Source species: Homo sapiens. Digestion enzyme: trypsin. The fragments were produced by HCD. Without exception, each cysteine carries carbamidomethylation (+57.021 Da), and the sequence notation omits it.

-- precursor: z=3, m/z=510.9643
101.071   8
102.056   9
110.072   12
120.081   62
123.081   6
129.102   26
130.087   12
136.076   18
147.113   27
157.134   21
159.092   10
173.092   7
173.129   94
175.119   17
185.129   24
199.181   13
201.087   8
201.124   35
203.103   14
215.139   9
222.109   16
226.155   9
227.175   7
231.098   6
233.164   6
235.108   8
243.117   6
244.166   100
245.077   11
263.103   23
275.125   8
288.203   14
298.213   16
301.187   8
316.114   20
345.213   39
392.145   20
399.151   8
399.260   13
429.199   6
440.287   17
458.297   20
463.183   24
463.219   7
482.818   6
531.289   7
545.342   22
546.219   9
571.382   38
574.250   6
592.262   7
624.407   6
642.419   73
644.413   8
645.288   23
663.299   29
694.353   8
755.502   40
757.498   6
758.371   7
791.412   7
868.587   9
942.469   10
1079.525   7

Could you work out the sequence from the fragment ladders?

The precursor m/z of 510.9643 at charge 3+ translates to a neutral mass of 1529.871 Da.

Reading the y ions from the C-terminus, with water plus a proton (19.018) as the start:
y1 147.113: +128.095 = K
y2 244.166: +97.053 = P
y3 345.213: +101.047 = T
y4 458.297: +113.084 = L/I
y5 571.382: +113.085 = L/I
y6 642.419: +71.037 = A
y7 755.502: +113.083 = L/I
y8 868.587: +113.085 = L/I
Beyond the last y ion, up to the whole peptide (MH+): 662.29 = unidentified residues

b series | from N-terminus | start H+ (1.007):
b2 201.124: +200.117 = a gap (could be L/I + S, or T + V, in either order)
b4 463.219: +262.095 = a gap (could be D + F, or M + M, in either order)
b5 592.262: +129.043 = E
b6 663.299: +71.037 = A

Combined: [200.117][262.095]EALLALLTPK. These steps give only the mass of each gap. Any L could be I.

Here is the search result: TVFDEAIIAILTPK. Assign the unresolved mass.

Gap 200.117 -> TV (200.116)
Gap 262.095 -> FD (262.095)
Peptide mass: 1529.870 Da (calculated).

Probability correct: 0.99
Explained peaks: E immonium at 102.056; F immonium at 120.081; y1-H2O+ at 129.102; y1-NH3+ at 130.087; y1+ at 147.113; internal AI-CO at 157.134; internal EA-CO at 173.092; a2+ at 173.129; internal AI at 185.129; internal II-CO at 199.181; internal EA at 201.087; b2+ at 201.124; internal LT at 215.139; y2-H2O+ at 226.155; internal II at 227.175; internal FD-CO at 235.108; y2+ at 244.166; internal DE at 245.077; internal FD at 263.103; internal AII at 298.213; internal DEA at 316.114; y3+ at 345.213; internal FDE at 392.145; internal AILT at 399.260; internal DEAI at 429.199; y4-H2O+ at 440.287; y4+ at 458.297; internal FDEA at 463.183; b4+ at 463.219; y5+ at 571.382; b5-H2O+ at 574.250; b5+ at 592.262; y6-H2O+ at 624.407; y6+ at 642.419; b6-H2O+ at 645.288; b6+ at 663.299; y7+ at 755.502; b7-H2O+ at 758.371; y8+ at 868.587